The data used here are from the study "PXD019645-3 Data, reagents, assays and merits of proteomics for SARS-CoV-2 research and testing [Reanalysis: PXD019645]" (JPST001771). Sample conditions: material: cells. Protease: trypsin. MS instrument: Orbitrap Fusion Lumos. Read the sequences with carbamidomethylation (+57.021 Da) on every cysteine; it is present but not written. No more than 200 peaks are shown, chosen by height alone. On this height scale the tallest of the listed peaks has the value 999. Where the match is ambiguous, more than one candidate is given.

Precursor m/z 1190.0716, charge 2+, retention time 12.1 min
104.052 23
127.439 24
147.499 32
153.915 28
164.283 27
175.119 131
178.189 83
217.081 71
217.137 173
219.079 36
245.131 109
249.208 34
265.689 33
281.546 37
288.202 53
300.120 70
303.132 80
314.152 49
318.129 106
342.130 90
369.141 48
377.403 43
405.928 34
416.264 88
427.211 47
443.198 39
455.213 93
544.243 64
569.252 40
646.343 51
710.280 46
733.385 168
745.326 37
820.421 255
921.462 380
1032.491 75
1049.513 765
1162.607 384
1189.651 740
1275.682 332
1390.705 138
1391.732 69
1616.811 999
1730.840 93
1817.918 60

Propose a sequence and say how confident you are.
MLSETSNPEDLIQTSSTEQLR
Certainty: high

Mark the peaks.
104.052 is M immonium, 175.119 is y1+, 217.081 is internal-SE, 217.137 is a2+, 245.131 is b2+, 288.202 is y2+, 300.120 is internal-SET-H2O, 303.132 is internal-TSN, 314.152 is b3-H2O+, 318.129 is internal-SET, 342.130 is internal-PED, 416.264 is y3+, 443.198 is b4-H2O+, 455.213 is internal-PEDL, 544.243 is b5-H2O+, 646.343 is y5+, 733.385 is y6+, 745.326 is b7-H2O+, 820.421 is y7+, 921.462 is y8+, 1032.491 is y9-NH3+, 1049.513 is y9+, 1162.607 is y10+, 1275.682 is y11+, 1390.705 is y12+, 1616.811 is y14+, 1730.840 is y15+, 1817.918 is y16+

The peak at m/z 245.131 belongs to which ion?
The peak at m/z 245.131 belongs to b2+, i.e. the first 2 residues (ML), charge 1+.

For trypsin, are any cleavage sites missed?
No, none.